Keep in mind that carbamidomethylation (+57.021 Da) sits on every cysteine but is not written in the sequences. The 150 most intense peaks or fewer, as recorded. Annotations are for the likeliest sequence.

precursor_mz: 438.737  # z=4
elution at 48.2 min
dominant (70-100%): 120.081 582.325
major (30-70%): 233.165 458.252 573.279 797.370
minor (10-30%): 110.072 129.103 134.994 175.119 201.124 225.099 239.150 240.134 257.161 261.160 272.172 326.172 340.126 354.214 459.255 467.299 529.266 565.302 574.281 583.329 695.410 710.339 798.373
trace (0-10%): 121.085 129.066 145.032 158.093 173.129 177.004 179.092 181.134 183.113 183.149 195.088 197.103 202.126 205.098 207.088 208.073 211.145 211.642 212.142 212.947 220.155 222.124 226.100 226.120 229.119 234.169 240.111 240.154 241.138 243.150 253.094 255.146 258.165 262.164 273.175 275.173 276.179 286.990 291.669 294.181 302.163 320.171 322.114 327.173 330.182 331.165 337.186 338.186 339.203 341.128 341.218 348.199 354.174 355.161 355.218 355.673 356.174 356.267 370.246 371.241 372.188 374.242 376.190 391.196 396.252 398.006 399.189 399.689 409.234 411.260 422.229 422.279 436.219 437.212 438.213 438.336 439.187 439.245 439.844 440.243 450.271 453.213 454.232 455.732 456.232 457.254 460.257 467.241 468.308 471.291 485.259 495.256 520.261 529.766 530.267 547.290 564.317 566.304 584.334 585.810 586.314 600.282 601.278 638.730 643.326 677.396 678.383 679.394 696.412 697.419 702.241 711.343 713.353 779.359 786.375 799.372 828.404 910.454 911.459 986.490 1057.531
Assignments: 175.119 [y1+], 272.172 [y2+], 458.252 [y3+], 573.279 [y4+], 710.339 [y5+], 355.673 [y5++], 797.370 [y6+], 399.189 [y6++], 910.454 [y7+], 455.732 [y7++], 1057.531 [y8+], 529.266 [y8++], 585.810 [y9++], 643.326 [y10++], 257.161 [b2+], 354.214 [b3+], 467.299 [b4+], 582.325 [b5+], 291.669 [b5++], 695.410 [b6+], 158.093 [y1-NH3+], 255.146 [y2-NH3+], 440.243 [y3-H2O+], 779.359 [y6-H2O+], 520.261 [y8-H2O++], 239.150 [b2-H2O+], 240.134 [b2-NH3+], 337.186 [b3-NH3+], 450.271 [b4-NH3+], 564.317 [b5-H2O+], 565.302 [b5-NH3+], 677.396 [b6-H2O+], 678.383 [b6-NH3+], 339.203 [b6-H2O++], 173.129 [LS-CO internal], 183.113 [LS-H2O internal], 183.149 [PI-CO internal], 197.103 [SH-CO internal], 201.124 [LS internal], 207.088 [SH-H2O internal], 211.145 [PI internal], 225.099 [SH internal], 226.120 [QP internal], 229.119 [ID internal], 233.165 [IF-CO internal], 253.094 [HD internal], 261.160 [IF internal], 320.171 [LSH-H2O internal], 322.114 [SHD-H2O internal], 326.172 [PID internal], 338.186 [LSH internal], 340.126 [SHD internal], 374.242 [IFL internal], 376.190 [DIF internal], 453.213 [LSHD internal], 454.232 [QPID internal], 110.072 [immonium H], 120.081 [immonium F], 121.085 [immonium F 13C], 202.126 [LS internal 13C], 226.100 [SH internal 13C], 234.169 [IF-CO internal 13C], 240.154 [b2-H2O+ 13C], 241.138 [b2-NH3+ 13C], 258.165 [b2+ 13C], 262.164 [IF internal 13C], 273.175 [y2+ 13C], 327.173 [PID internal 13C], 341.128 [SHD internal 13C], 355.218 [b3+ 13C], 356.174 [y5++ 13C], 399.689 [y6++ 13C], 456.232 [y7++ 13C], 459.255 [y3+ 13C], 460.257 [y3+ 13C2], 529.766 [y8++ 13C], 530.267 [y8++ 13C2], 566.304 [b5-NH3+ 13C], 574.281 [y4+ 13C], 583.329 [b5+ 13C], 584.334 [b5+ 13C2], 696.412 [b6+ 13C], 697.419 [b6+ 13C2], 711.343 [y5+ 13C], 798.373 [y6+ 13C], 799.372 [y6+ 13C2], 911.459 [y7+ 13C]
Match: KQPIDIFLSHDWPR
Probability correct: 99%
PTMs: none; Chemical formula: C82H122N22O21; Explained intensity: 86%

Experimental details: The sample derives from Homo sapiens. Peptide fragmentation: HCD.